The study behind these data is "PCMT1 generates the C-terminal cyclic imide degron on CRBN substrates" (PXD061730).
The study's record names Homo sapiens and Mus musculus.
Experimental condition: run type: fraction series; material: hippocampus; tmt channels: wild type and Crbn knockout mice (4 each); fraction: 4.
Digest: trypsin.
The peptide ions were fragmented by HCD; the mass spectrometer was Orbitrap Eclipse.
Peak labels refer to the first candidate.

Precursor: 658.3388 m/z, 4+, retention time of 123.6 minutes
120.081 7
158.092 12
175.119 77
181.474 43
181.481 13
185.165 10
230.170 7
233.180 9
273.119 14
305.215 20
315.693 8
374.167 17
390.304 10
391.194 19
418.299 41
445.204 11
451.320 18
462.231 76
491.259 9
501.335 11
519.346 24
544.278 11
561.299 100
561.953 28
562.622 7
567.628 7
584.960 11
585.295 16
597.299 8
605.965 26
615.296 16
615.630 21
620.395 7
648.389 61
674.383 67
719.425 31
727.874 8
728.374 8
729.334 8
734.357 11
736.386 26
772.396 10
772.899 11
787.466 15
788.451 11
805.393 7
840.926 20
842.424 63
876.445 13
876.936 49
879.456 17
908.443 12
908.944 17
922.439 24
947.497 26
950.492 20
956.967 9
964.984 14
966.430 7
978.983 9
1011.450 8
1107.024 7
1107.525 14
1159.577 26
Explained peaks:
- 158.092: y1-NH3
- 175.119: y1
- 273.119: y2-NH3
- 305.215: tag ion
- 374.167: y3-NH3
- 390.304: a1
- 391.194: y3
- 418.299: b1
- 445.204: y4-NH3
- 462.231: y4
- 491.259: b10^3
- 501.335: b2-H2O
- 519.346: b2
- 544.278: b7^2
- 561.299: y5
- 561.953: b12^3
- 615.296: b13^3
- 615.630: b13^3 13C
- 620.395: a3
- 648.389: b3
- 674.383: y6
- 719.425: b4
- 727.874: b10-NH3^2
- 728.374: b10-NH3^2 13C
- 736.386: b10^2
- 772.396: y13^2
- 772.899: y13^2 13C
- 787.466: y7
- 840.926: y14^2
- 842.424: b12^2
- 876.445: y15^2
- 879.456: b5
- 922.439: b13^2
- 947.497: y8
- 950.492: b6
- 978.983: b14^2
- 1107.024: y19^2
- 1107.525: y19^2 13C
- 1159.577: y10
Sequences that fit:
1. [+304.2071]-LTEAC[+57.0215]AHLRDPDC[+57.0215]LLVATDR	secure
Elemental formula: C104[13C]7H185N31[15N]2O36S2; Precursor error: -0.6 ppm; Explained intensity: 75%; Cleavages seen: 15 of 19; From protein: Chronophin (Pdxp, P60487); Location: 155-174; Measured neutral mass: 2629.326 Da; Order not fixed by the main ion series: L8-D10, P11-D12, T18-D19